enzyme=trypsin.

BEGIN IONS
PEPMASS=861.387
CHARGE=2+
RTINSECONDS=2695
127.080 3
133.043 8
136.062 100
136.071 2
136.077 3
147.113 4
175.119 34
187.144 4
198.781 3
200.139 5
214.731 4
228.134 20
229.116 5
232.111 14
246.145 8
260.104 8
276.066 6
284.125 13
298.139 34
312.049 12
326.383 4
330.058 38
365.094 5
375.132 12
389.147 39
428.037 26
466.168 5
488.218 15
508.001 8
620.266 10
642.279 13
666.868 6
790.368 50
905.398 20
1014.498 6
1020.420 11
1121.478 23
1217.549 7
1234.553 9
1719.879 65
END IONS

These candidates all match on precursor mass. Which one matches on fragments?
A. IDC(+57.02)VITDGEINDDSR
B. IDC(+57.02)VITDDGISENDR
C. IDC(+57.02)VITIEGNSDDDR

B (IDC(+57.02)VITDDGISENDR). Number of matched b and y ions: 8 for A, 10 for B and 7 for C.

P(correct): 0.99
Peaks accounted for: 175.119 -> y1, 620.266 -> y5, 790.368 -> y7, 905.398 -> y8, 1020.420 -> y9, 1121.478 -> y10, 1234.553 -> y11, 229.116 -> b2, 389.147 -> b3, 488.218 -> b4, 375.132 -> int(DC(+57.02)V), 133.043 -> immonium C(cam)